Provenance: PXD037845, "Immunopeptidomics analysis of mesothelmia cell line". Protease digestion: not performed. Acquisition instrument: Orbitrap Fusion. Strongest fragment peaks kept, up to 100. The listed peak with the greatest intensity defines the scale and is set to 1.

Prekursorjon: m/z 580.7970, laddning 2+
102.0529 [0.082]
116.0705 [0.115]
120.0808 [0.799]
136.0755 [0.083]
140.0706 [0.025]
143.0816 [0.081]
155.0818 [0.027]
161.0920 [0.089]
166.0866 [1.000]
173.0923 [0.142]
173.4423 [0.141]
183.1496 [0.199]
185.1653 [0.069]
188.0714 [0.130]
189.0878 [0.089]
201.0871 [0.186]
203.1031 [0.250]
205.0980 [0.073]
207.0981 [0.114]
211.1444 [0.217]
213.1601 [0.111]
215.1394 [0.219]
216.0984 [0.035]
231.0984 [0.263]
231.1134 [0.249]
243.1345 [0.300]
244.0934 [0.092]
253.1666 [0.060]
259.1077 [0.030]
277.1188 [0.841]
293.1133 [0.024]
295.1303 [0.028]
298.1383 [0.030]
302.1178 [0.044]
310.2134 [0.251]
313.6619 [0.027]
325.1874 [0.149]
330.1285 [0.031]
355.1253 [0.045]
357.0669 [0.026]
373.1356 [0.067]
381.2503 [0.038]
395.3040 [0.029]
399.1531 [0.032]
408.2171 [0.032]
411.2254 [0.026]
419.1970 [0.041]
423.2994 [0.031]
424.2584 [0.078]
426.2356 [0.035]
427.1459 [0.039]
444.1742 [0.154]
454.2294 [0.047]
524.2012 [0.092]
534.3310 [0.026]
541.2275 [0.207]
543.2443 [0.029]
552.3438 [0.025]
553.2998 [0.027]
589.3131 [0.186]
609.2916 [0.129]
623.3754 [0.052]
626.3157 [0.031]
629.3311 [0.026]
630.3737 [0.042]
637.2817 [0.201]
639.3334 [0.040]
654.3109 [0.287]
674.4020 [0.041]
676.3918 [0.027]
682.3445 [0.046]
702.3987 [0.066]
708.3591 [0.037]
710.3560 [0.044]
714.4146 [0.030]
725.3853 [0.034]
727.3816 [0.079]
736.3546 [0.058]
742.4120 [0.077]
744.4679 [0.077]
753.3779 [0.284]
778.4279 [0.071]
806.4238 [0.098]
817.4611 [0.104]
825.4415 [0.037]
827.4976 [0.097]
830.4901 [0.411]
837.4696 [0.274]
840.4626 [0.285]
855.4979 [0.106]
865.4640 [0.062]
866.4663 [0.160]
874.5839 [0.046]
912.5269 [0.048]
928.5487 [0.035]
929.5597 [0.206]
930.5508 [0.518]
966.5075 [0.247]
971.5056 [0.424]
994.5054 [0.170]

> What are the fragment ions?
{"y1": 166.0866, "y2-H2O": 277.1188, "immonium F": 120.0808, "b6": 654.3109, "b7": 753.3779, "int. PIV": 310.2134, "b5": 541.2275, "b6-NH3": 637.2817, "b2": 201.0871, "b8": 866.4663, "b4": 444.1742, "int. NPI": 325.1874, "a2": 173.0923, "b5-NH3": 524.2012, "int. NPIV": 424.2584, "int. EEN": 373.1356, "b7-NH3": 736.3546, "int. ENPI": 454.2294, "int. EEN-H2O": 355.1253, "b4-NH3": 427.1459, "a7": 725.3853, "y3": 408.2171, "int. PIVL": 423.2994, "a6": 626.3157, "b3": 330.1285, "y2": 295.1303, "int. PIVLE": 552.3438}

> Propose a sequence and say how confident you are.
AEENPIVLEF
Conf.: 99%
Likely also present: STMLRLYEF (2+, m/z 580.30): b2 189.0878, b5 589.3131, b6 702.3987, y5 727.3816, y6 840.4626, b7 865.4640, y7 971.5056, b8 994.5054